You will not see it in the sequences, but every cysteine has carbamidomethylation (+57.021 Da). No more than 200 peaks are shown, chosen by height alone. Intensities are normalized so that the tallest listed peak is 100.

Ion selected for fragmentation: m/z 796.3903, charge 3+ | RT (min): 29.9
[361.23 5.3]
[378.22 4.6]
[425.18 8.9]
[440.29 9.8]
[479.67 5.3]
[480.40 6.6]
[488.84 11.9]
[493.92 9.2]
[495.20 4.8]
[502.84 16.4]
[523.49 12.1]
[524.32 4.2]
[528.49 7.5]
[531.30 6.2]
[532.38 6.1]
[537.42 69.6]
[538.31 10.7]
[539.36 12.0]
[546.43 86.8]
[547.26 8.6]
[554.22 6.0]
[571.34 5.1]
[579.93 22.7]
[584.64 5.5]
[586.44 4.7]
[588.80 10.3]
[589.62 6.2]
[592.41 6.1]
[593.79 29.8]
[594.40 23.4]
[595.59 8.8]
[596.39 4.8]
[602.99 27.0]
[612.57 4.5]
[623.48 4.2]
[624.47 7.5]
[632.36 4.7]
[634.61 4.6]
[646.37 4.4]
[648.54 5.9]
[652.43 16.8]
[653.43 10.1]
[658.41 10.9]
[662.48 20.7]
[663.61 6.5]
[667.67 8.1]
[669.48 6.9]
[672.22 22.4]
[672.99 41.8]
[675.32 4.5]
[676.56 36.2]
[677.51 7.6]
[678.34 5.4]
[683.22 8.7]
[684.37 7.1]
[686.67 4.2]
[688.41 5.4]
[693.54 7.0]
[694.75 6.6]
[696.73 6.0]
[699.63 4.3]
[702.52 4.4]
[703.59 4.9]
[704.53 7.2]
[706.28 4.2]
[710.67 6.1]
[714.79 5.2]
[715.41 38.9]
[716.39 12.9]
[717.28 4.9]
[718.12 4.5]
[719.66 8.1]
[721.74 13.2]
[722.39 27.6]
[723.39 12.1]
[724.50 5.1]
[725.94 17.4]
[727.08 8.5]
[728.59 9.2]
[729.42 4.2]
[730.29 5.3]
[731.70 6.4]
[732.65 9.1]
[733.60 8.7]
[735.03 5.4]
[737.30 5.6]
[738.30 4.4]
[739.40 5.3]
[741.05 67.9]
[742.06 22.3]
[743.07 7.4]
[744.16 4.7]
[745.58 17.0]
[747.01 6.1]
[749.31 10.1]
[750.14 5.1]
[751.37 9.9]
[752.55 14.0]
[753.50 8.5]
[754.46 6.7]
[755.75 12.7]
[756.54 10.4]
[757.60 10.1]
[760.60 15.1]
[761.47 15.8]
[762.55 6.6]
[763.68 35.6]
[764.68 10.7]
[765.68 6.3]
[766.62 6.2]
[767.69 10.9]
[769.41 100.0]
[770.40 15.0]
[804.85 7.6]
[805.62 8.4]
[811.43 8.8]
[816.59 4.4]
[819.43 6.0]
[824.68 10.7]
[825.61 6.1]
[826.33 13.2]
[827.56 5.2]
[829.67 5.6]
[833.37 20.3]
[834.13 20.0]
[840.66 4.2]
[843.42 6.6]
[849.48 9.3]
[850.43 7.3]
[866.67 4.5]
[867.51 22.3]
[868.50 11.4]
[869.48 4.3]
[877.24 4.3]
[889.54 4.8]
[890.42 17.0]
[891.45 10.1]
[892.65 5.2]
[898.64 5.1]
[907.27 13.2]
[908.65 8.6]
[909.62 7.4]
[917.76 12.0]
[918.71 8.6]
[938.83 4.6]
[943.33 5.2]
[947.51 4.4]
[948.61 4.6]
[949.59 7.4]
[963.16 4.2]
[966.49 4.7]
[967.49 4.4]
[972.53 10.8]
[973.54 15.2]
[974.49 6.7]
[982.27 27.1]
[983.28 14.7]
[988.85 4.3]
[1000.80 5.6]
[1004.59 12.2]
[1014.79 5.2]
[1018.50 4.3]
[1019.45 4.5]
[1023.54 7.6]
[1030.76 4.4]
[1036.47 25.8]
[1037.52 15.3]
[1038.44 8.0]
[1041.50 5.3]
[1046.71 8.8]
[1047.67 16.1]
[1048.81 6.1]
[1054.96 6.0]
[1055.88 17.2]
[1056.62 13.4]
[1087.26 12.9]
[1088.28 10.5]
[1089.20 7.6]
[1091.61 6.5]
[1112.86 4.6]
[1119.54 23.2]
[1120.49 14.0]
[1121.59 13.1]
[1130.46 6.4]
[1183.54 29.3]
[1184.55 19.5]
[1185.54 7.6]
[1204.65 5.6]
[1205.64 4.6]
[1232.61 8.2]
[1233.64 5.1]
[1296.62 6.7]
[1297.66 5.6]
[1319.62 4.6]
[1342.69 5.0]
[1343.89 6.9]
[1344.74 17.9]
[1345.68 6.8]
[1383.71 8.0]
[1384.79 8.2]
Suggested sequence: GRPEVIQSHSIFEQGPAEMM[Oxidation]K
Posterior probability: 60%
Other candidates: GRPEVIQSHSIFEQGPAEM[Oxidation]MK [35%]
Localization is not certain.
Protein match: DNA-directed RNA polymerase III subunit RPC4 (POLR3D, P05423) | Protein positions: 98-118
Peak assignments under the best match:
ion	m/z
y3	425.18
b4	440.29
b9(2+)	502.84
b10-18(2+) or b14(3+)	537.42
b5	539.36
b10(2+)	546.43
y4	554.22
b11(2+)	602.99
b6	652.43
b12(2+)	676.56
y6	722.39
y6 M+1	723.39
b13(2+)	741.05
b15(2+)	833.37
b8-18	849.48
b8	867.51
y8-17	890.42
y8-17 M+1	891.45
y8	907.27
b17(2+)	917.76
b18(2+)	982.27
b9	1004.59
y9	1036.47
y9 M+1	1037.52
b19(2+)	1047.67
b10	1091.61
y10	1183.54
y10 M+1	1184.55
b11	1204.65
b11 M+1	1205.64
y11	1296.62
y11 M+1	1297.66
y12	1383.71
y12 M+1	1384.79

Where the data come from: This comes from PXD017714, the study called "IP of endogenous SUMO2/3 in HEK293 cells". Source organism: Homo sapiens. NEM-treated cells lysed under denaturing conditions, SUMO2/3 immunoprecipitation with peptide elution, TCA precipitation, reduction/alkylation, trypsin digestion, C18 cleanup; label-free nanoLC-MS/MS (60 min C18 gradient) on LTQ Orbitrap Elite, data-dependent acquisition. Recorded for this sample: strain: HEK293 Flp-In T-REx; material: cells; genotype: tetracycline-inducible BirA*-glucocorticoid receptor (wild type GR); treatment: vehicle (ethanol); time: 2 h; temperature: 37 °C (no heat shock); extract: SUMO2/3 immunoprecipitation. The peptides come from proteins digested with trypsin. Instrument used: LTQ Orbitrap Elite. Fragmentation used: CID. Low-resolution MS/MS; allow 0.5 m/z on fragment masses.